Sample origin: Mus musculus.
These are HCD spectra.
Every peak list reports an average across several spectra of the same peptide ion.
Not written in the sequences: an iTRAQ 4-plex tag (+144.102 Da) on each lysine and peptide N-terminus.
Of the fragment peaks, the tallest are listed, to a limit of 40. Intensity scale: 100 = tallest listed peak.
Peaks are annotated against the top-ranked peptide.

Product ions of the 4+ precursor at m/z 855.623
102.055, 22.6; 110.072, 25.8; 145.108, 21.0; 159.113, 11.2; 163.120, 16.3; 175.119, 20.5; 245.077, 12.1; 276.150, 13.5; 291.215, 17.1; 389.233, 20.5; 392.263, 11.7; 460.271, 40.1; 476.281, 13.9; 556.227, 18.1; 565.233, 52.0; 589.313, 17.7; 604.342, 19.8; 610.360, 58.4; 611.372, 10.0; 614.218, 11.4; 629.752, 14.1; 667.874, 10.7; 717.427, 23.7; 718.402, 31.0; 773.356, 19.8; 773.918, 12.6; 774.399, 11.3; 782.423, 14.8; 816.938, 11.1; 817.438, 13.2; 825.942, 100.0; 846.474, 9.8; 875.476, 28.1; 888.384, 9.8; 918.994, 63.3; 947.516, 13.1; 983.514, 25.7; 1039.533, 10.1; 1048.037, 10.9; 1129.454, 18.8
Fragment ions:
ion	m/z
imm(E)	102.055
intact tag	145.108
y1+	175.119
int DE	245.077
b1+	276.150
b2+	389.233
b3+	460.271
y4+	476.281
b4+	589.313
y5+	604.342
y9++	610.360
y10++	667.874
y6+	717.427
y11++	718.402
b6-H3PO4+	773.356
y12-NH3++	773.918
y12++	782.423
y13-H2O++	816.938
y13-H2O++ iso1	817.438
y13++	825.942
y7+	846.474
y14++	875.476
b7-H3PO4+	888.384
y15++	918.994
y8+	947.516
y16++	983.514
y17++	1048.037
Best hit: MLAES(ph)DDS(ph)GDEESVSQTDKTELQSTLR
Chance of being right: 98%
Other candidates: nothing close
PTMs: phosphorylation on S5 and phosphorylation on S8; Calculated monoisotopic mass: 3418.4616 Da; Cleavages seen: 19 of 26; Protein: Oxysterol-binding protein 1 (Osbp, Q3B7Z2); Residues: 184-210; Taxon: Mus musculus; Stretches of unproven order: S5-D10, S24-L26